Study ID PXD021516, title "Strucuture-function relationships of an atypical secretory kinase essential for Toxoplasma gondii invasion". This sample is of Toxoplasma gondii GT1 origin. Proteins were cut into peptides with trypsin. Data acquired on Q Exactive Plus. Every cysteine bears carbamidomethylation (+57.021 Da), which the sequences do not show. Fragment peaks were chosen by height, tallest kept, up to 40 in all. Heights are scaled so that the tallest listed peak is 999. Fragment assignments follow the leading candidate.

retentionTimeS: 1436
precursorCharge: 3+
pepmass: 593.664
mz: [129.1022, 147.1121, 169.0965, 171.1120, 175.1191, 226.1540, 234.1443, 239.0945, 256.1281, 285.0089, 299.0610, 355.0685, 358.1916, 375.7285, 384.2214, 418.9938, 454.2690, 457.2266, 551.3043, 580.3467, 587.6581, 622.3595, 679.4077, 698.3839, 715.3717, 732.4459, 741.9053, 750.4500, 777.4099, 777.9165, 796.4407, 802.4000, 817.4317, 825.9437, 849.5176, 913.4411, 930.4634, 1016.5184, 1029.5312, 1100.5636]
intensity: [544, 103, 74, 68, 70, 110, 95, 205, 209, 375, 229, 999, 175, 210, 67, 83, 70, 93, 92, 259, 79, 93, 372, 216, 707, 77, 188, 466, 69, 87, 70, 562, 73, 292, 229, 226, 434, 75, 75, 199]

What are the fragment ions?
y1 at 147.1121; y6 at 715.3717; y6^2 at 358.1916; y7 at 802.4000; y8 at 930.4634; y9 at 1029.5312; y10 at 1100.5636; y13^2 at 698.3839; y14^2 at 741.9053; y15^2 at 777.4099; y16^2 at 825.9437; b2 at 226.1540; b4 at 384.2214; b6 at 580.3467; b7 at 679.4077; b8 at 750.4500; b8^2 at 375.7285; b9 at 849.5176; y1-H2O at 129.1022; y8-NH3 at 913.4411; y8-NH3^2 at 457.2266; y16-NH3^2 at 817.4317; b8-H2O at 732.4459; prec-H2O^3 at 587.6581; internal-PA at 169.0965; internal-VA at 171.1120; internal-PAS at 256.1281; y15^2 13C at 777.9165

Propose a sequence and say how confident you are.
KPASPVVAVQSPGREEK
Match confidence: very strong

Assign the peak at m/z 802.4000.
At m/z 802.4000 the ion is y7, which denotes the last 7 residues (SPGREEK), charge 1+.